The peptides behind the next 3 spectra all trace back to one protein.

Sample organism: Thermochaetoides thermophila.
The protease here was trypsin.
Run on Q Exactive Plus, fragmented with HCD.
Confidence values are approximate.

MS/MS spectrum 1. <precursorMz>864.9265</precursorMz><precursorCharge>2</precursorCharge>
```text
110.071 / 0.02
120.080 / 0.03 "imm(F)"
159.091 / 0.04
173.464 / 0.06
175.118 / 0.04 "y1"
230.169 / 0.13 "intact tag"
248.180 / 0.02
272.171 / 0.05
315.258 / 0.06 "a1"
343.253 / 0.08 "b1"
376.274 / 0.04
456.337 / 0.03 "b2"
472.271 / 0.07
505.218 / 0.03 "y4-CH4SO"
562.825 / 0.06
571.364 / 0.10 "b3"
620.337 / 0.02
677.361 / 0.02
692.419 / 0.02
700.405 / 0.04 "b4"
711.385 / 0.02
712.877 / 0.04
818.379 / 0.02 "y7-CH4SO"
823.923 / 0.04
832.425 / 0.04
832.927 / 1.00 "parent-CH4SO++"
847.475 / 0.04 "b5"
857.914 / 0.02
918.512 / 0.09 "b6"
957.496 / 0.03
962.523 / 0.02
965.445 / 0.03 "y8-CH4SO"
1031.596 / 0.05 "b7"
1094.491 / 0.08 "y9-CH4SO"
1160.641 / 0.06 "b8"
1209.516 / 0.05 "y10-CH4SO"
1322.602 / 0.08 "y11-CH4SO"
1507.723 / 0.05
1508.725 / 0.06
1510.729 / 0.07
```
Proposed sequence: (+229.16)-ILDEFAIEC(+57.02)SM(+15.99)R [almost certain, 99%]

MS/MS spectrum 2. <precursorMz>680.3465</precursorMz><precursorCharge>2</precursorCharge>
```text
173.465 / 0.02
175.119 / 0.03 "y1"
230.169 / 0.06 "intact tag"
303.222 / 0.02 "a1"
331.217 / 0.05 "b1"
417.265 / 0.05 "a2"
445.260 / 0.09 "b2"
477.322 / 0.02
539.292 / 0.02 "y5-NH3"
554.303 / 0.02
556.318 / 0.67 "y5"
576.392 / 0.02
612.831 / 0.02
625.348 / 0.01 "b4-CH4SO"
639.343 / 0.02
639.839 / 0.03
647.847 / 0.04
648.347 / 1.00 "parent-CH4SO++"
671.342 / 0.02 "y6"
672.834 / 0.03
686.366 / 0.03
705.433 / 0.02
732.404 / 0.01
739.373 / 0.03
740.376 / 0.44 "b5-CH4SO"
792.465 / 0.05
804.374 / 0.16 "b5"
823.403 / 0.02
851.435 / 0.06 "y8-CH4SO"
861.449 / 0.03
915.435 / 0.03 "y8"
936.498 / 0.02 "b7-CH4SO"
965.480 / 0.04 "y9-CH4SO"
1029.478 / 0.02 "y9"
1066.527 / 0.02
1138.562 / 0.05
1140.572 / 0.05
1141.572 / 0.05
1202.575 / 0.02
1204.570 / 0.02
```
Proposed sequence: (+229.16)-TNPM(+15.99)DPVQGR [almost certain, 99%]

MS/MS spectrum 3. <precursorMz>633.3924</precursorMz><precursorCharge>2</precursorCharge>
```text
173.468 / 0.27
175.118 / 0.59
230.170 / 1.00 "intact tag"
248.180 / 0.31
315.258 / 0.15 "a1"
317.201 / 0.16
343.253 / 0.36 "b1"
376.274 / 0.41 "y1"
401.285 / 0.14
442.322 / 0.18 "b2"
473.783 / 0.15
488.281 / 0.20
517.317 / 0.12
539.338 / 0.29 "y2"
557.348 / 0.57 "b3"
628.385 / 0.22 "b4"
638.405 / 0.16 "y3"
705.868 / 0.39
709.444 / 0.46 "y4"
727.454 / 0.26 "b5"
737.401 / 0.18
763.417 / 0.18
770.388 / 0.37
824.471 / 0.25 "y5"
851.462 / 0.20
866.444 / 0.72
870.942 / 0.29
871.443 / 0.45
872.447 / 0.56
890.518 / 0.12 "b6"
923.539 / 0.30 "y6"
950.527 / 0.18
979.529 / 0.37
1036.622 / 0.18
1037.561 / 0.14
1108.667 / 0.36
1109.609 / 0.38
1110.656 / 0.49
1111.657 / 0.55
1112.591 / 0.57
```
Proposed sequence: (+229.16)-LVDAVYK(+229.16) [highly likely, 90%]

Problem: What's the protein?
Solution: Metalloendopeptidase-like protein (CTHT_0036690, G0S7K9, Chaetomium thermophilum).

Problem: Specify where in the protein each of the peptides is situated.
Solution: ILDEFAIECSMR (97-108), LVDAVYK (114-120), TNPMDPVQGR (673-682).

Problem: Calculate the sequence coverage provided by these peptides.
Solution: In residues: 29 of 722, or 4%.